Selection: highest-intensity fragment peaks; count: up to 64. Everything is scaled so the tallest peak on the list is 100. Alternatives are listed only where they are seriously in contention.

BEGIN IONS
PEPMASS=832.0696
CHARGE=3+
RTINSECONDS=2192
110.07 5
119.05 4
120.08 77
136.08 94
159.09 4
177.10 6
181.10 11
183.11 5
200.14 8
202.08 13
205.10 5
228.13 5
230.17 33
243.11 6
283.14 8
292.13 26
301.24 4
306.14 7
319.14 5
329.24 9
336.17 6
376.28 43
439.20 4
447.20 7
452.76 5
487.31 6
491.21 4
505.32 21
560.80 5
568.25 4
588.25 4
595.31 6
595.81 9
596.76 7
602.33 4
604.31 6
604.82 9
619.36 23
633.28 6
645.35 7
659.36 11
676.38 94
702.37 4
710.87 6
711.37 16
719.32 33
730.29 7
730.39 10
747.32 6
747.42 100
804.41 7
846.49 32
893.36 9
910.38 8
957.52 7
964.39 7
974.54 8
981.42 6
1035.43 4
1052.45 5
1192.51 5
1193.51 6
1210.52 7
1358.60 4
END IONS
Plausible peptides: {"FGNQWNYAATGFYQVAGNEK[TMT6plex]": 0.99}
PTMs: a TMT 6/10/11-plex tag on K20
Molecular formula: C112[13C]4H161N28[15N]O33
Precursor error: -1.9 ppm
Cleavages seen: 16 of 19
From protein: Transporter (EU348_12580, A0A411DNV3)
Residues whose order the peaks leave open: F1-G2, T10-G11, F12-Y13
Explained peaks:
* 120.08 = imm(F)
* 136.08 = imm(Y)
* 159.09 = imm(W)
* 177.10 = a2
* 200.14 = int QV-28
* 205.10 = b2
* 228.13 = int QV
* 230.17 = cleaved tag
* 243.11 = int NQ
* 292.13 = int YQ
* 306.14 = int YAA
* 319.14 = b3
* 376.28 = y1
* 439.20 = int FYQ
* 447.20 = b4
* 487.31 = y2-18
* 505.32 = y2
* 560.80 = y8-17^2
* 602.33 = y3-17
* 619.36 = y3
* 633.28 = b5
* 659.36 = y4-17
* 676.38 = y4
* 719.32 = a6
* 730.29 = b6-17
* 730.39 = y5-17
* 747.32 = b6
* 747.42 = y5
* 846.49 = y6
* 893.36 = b7-17
* 910.38 = b7
* 957.52 = y7-17
* 964.39 = b8-17
* 974.54 = y7
* 981.42 = b8
* 1035.43 = b9-17
* 1052.45 = b9
* 1192.51 = b11-18
* 1193.51 = b11-17
* 1210.52 = b11

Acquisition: Taxonomy: Chryseobacterium sp. P567. The sample: strain: WX1; material: cells; time: 24 h; medium: doxycycline degradation medium. Peptides were produced with trypsin as the protease. MS instrument: Orbitrap Exploris 480 | fragmentation: HCD.